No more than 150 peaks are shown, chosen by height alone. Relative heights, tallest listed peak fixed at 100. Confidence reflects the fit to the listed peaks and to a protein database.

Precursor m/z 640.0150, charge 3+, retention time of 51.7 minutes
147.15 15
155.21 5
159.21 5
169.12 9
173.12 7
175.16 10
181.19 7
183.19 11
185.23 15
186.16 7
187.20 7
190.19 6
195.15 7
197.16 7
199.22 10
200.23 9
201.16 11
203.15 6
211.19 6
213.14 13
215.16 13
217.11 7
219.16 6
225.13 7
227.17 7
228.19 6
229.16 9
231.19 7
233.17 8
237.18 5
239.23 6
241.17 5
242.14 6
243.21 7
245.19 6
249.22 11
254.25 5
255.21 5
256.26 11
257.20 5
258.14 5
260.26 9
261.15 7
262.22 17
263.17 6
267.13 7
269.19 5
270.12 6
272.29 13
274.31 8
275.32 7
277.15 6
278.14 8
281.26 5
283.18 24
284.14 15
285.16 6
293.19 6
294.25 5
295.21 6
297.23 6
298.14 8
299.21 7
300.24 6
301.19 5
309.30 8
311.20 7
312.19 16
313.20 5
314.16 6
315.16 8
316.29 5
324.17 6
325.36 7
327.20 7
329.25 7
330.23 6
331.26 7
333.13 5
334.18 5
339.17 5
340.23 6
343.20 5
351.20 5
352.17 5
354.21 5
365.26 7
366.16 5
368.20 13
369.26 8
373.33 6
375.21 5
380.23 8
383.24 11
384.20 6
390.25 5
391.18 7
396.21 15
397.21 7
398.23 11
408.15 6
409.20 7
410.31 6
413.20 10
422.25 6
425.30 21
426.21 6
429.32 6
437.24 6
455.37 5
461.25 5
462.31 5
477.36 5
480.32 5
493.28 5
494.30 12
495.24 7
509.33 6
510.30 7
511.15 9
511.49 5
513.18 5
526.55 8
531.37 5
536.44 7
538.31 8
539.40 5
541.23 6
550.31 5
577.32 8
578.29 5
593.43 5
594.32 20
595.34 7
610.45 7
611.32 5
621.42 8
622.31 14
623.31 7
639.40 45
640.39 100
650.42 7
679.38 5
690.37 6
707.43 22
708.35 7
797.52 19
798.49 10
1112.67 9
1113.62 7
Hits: {"DPVPANIVDSIFNYIIK": "99%"}
Mass error: -0.8 ppm
Intensity explained: 18%
Bonds covered: 14 of 16
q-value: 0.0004
Protein's organism: Apis mellifera
Measured neutral mass: 1917.023 Da
Peaks accounted for: 147.15: y1; 185.23: a2; 195.15: b2-H2O; 213.14: b2; 243.21: y2-NH3; 260.26: y2; 312.19: b3; 373.33: y3; 409.20: b4; 461.25: b9++; 480.32: b5; 536.44: y4; 594.32: b6; 595.34: b6 isotope; 650.42: y5; 690.37: b7-NH3; 707.43: b7; 708.35: b7 isotope; 797.52: y6; 798.49: y6 isotope; 1112.67: y9; 1113.62: y9 isotope

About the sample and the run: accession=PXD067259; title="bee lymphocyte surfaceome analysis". Organism(s): Apis mellifera. Peptides were produced with trypsin as the protease. Fragment spectra were generated by HCD and measured on Orbitrap Exploris 240. MS2 resolution: low (0.5 m/z tolerance).